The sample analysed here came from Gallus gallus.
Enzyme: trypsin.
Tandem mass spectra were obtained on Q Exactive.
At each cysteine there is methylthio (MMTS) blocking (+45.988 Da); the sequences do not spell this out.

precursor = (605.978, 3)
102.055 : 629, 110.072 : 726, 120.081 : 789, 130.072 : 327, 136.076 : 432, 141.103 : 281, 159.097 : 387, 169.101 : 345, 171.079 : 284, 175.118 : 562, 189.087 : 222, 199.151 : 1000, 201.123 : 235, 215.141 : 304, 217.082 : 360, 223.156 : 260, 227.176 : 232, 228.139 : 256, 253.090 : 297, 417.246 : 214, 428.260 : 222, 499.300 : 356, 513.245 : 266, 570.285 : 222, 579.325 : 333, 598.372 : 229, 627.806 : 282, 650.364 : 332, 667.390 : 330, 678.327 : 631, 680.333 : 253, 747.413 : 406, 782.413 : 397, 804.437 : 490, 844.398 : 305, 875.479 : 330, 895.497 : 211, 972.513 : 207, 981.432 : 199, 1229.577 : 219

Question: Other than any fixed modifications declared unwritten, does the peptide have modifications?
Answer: The answer is no.

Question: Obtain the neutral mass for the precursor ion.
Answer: (m/z − 1.00728) × 3 = 1814.912 Da.

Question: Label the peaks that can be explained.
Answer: imm H at 110.072, imm F at 120.081, imm Y at 136.076, y1+ at 175.118, b4+ at 513.245, y5+ at 579.325, y6+ at 650.364, y7+ at 747.413, y8+ at 804.437, b7+ at 844.398, y9+ at 875.479

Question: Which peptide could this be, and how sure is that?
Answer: LFHDPSFPAGPAALGYR
Confidence: 99%
Probable co-eluting peptide: ESEITDEDIDHILER, charge 3, m/z 605.29; its peaks: b2+ at 217.082, y3+ at 417.246, y5+ at 667.390, y6+ at 782.413, y7+ at 895.497